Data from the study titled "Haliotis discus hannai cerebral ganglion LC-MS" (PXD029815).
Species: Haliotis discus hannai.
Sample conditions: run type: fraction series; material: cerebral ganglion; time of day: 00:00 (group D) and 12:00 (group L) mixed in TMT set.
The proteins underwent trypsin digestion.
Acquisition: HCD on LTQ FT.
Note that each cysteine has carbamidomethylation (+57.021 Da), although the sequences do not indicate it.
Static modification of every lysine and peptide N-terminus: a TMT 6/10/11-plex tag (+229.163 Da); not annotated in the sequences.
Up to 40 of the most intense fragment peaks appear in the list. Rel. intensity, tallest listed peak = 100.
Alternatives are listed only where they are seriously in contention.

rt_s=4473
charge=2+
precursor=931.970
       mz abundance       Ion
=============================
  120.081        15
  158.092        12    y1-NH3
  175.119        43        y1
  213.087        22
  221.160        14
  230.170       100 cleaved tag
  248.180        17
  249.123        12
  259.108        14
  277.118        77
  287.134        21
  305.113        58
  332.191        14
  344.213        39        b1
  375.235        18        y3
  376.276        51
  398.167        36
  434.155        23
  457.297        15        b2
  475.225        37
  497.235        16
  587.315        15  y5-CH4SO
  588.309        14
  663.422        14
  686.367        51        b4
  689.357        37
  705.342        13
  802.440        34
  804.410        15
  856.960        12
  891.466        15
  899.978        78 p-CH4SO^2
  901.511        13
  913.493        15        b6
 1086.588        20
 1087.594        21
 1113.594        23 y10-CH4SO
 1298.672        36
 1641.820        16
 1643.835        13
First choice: NLNDLNLGEM[Oxidation]ESLR 65%; another sequence or form 35%
Measured neutral mass: 1861.925 Da